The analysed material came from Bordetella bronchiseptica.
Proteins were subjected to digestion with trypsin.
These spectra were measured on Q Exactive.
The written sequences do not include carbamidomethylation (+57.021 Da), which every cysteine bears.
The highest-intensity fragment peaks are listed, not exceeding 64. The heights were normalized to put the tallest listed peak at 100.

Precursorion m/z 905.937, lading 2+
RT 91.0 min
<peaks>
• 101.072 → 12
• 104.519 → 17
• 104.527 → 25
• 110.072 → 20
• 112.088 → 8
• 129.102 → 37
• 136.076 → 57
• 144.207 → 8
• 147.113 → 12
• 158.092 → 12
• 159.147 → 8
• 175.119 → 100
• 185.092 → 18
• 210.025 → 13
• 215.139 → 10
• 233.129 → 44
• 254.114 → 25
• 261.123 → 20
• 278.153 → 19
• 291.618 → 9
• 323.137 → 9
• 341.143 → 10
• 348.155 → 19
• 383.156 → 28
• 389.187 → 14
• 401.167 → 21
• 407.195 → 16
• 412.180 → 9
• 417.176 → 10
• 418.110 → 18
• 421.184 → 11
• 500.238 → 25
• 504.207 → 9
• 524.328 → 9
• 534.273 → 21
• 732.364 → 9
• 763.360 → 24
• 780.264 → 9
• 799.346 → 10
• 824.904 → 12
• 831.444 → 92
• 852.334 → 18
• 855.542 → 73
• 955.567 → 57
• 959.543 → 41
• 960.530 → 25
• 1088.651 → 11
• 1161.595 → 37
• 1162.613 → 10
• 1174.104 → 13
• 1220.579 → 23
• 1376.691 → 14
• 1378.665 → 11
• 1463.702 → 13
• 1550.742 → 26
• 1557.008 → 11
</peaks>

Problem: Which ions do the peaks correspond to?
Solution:
y1	175.119
y3	421.184
y4	534.273
y7	831.444
y8	959.543
y10	1161.595
y12	1376.691
y13	1463.702
y13^2+	732.364
y14	1550.742
b2	261.123
b3	348.155
b8	852.334
y1-NH3	158.092
b4-H2O	417.176
b5-H2O	504.207
a2	233.129
internal-PS	185.092
imm(Q)	101.072
imm(R-NH3)	112.088
imm(Y)	136.076

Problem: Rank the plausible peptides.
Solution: YPSSSQSDKPTVLMDR
Assignment confidence: 0.99
Alternatives: -

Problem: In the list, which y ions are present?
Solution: y1, y3, y4, y7, y8, y10, y12, y13 and y14.

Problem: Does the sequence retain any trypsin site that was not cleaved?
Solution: No missed cleavages.